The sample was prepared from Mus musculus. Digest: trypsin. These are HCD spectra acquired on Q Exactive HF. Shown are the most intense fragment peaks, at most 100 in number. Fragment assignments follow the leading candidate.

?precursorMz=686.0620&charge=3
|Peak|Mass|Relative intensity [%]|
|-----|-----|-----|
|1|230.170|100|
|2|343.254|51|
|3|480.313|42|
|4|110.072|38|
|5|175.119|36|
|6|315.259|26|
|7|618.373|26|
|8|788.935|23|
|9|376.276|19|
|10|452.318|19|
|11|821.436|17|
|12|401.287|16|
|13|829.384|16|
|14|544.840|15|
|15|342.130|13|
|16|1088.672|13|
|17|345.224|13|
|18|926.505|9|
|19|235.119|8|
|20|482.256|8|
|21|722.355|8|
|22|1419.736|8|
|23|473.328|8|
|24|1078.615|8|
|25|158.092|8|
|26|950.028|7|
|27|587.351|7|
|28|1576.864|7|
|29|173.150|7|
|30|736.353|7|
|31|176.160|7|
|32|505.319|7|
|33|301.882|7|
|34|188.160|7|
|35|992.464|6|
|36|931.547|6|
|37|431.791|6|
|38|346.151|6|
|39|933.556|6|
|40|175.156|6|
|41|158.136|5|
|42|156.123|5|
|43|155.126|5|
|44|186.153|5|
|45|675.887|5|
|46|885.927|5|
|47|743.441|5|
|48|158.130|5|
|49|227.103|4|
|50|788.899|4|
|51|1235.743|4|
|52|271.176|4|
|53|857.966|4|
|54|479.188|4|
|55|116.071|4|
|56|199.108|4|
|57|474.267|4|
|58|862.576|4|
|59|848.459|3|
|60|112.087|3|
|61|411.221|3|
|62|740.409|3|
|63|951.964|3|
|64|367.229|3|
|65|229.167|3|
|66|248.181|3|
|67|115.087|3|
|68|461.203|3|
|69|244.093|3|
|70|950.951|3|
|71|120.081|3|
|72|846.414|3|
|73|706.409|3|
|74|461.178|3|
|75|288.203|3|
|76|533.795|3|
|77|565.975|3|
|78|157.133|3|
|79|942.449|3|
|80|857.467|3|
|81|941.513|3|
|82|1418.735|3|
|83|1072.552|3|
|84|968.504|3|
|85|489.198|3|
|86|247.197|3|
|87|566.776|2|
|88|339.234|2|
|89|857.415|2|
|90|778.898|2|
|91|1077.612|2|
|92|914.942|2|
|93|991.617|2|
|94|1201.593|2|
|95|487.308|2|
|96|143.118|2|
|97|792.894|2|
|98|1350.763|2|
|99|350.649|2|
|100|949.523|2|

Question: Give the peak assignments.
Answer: 110.072 imm(H) | 120.081 imm(F) | 199.108 internal PE-28 | 227.103 internal PE | 230.170 tag ion | 235.119 internal HP | 315.259 a1 | 342.130 internal PED | 343.254 b1 | 376.276 y1 | 411.221 b5^2+ | 431.791 y3^2+ | 452.318 a2 | 479.188 internal HPED | 480.313 b2 | 487.308 y2-18 | 489.198 internal PEDF | 505.319 y2 | 544.840 y5^2+ | 618.373 y6^2+ | 675.887 y7^2+ | 706.409 b4 | 740.409 y8^2+ | 788.935 y9^2+ | 821.436 b5 | 848.459 y10-18^2+ | 857.467 y10^2+ | 857.966 y10^2+ isotope | 862.576 y3 | 968.504 b6 | 991.617 y4 | 1088.672 y5 | 1235.743 y6 | 1350.763 y7 | 1576.864 y9

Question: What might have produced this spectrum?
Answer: (+229.16)-LHPEDFPEK(+229.16)EK(+229.16) [99%]

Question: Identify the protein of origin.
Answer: NADH dehydrogenase [ubiquinone] 1 subunit C2 (Ndufc2, Q9CQ54), residues 96 to 106.